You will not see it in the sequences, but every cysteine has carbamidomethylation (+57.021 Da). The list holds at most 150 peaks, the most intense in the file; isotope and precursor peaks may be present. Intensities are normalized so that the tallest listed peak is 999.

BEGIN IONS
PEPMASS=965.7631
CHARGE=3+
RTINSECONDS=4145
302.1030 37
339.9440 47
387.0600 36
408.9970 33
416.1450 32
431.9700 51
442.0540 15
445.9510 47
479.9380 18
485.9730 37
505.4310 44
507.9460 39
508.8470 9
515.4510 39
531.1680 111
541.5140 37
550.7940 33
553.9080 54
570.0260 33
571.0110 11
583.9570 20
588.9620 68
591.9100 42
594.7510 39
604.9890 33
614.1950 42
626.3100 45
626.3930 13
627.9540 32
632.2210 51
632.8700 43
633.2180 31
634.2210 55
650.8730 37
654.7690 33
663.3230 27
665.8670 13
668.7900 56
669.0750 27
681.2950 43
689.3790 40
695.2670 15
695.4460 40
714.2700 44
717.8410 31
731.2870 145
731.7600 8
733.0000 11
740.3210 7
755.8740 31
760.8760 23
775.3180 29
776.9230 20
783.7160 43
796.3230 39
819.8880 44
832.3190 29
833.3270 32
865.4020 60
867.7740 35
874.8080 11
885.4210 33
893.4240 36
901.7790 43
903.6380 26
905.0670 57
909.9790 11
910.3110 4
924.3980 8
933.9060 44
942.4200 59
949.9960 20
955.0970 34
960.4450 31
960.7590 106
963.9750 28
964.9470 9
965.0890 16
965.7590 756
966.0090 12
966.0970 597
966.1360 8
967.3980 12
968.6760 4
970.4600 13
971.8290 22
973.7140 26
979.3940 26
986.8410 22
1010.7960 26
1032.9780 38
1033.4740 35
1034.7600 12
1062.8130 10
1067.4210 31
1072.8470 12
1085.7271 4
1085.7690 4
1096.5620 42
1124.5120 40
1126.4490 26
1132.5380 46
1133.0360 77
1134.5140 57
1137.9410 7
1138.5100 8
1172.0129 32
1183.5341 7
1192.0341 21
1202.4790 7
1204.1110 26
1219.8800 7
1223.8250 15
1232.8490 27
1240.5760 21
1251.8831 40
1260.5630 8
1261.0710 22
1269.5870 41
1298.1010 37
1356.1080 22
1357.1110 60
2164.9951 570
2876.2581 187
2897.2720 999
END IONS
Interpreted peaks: 740.3210 -> y6, 663.3230 -> y11^2, 819.8880 -> y14^2 +ESP, 893.4240 -> y15^2 +F, 2164.9951 -> y18 +TFM, 1132.5380 -> y19^2 +V, 1240.5760 -> y21^2 +DT, 865.4020 -> y23^3 +GG, 302.1030 -> b3 +ADD, 416.1450 -> b5 +GG, 531.1680 -> b6 +D, 632.2210 -> b7 +T, 731.2870 -> b8 +V, 979.3940 -> b10 +TF, 1260.5630 -> y22-NH3^2, 965.7590 -> p^3, 966.0970 -> p^3 iso1, 1133.0360 -> y19^2 iso1, 1261.0710 -> y22-NH3^2 iso1
Match: ADDGGDTVTFMFESPTQDKIADFEMK (90%)
Modified residues: none | Calculated monoisotopic mass: 2894.2626 Da | Matched intensity: 39% | Backbone bonds with an ion: 10 of 25 | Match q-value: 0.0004 | Protein's organism: Arabidopsis thaliana | Neutral mass: 2894.267 Da | Order not fixed by the main ion series: A1-D3, T9-F10, E13-P15, T16-I20, A21-K26

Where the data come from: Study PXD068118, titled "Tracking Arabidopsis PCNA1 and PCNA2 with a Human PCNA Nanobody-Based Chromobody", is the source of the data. Sample from Arabidopsis thaliana. Buds cross-linked with formaldehyde, nuclear extract sonicated, RFP-Trap magnetic agarose immunoprecipitation, Laemmli elution, methanol precipitation, DTT/iodoacetamide, trypsin digestion; nanoElute 2 with Aurora 25 cm C18 column, 70-min gradient, timsTOF Pro 2 DDA. Recorded for this sample: material: flower buds; genotype: pPCNA1-PCNA1-TagRFP expressing; treatment: pull-down with RFP-Trap; extract: formaldehyde cross-linked RFP-Trap immunoprecipitate. The protein sample was treated with trypsin for digestion. For these measurements the instrument was timsTOF Pro 2.